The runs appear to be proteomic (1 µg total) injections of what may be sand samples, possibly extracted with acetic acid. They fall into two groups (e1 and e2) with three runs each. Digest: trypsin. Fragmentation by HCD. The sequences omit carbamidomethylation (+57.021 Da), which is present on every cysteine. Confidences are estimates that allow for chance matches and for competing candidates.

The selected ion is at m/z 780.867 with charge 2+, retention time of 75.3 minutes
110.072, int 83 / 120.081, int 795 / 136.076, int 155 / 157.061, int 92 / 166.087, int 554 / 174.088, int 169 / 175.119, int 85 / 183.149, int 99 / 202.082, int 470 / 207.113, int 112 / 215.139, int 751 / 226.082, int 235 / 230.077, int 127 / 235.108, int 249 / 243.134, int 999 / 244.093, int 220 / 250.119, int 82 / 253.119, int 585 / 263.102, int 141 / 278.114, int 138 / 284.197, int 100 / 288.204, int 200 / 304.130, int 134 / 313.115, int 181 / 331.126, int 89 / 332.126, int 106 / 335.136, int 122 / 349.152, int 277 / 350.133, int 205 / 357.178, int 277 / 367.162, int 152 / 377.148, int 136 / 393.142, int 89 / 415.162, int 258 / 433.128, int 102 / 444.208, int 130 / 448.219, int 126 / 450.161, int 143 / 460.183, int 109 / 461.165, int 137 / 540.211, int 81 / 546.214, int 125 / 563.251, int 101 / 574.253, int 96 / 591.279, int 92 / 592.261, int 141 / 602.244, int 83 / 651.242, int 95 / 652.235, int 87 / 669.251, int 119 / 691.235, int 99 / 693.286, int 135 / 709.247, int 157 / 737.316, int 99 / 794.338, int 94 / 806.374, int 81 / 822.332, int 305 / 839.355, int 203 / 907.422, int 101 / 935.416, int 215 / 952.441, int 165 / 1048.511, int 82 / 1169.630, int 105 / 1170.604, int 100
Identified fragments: immonium F = 120.081; immonium Y = 136.076; y1 = 166.087; NS-CO internal = 174.088; NS internal = 202.082; a2 = 215.139; EN-H2O internal = 226.082; DN internal = 230.077; y2-H2O = 235.108; b2 = 243.134; EN internal = 244.093; NY-CO internal = 250.119; y2 = 253.119; FD internal = 263.102; NY internal = 278.114; GII internal = 284.197; ENS-H2O internal = 313.115; ENS internal = 331.126; NYG internal = 335.136; y3-H2O = 349.152; y3-NH3 = 350.133; IEN internal = 357.178; y3 = 367.162; FDN internal = 377.148; DNY internal = 393.142; IENS internal = 444.208; NYGI internal = 448.219; DNYG internal = 450.161; FDNY internal = 540.211; y5-H2O = 591.279; y5-NH3 = 592.261; b5-NH3 = 602.244; b7-NH3 = 822.332; b7 = 839.355; b8-NH3 = 935.416; b8 = 952.441
Possible identities:
- IEFDNYGIIENSF (confident, 99%)
Modifications: none
Elemental formula: C72H101N15O24
Calculated monoisotopic mass: 1559.7144 Da
Backbone bonds with an ion: 6 of 12
Order not shown by the fragments: I1-E2, F3-G7, I9-E10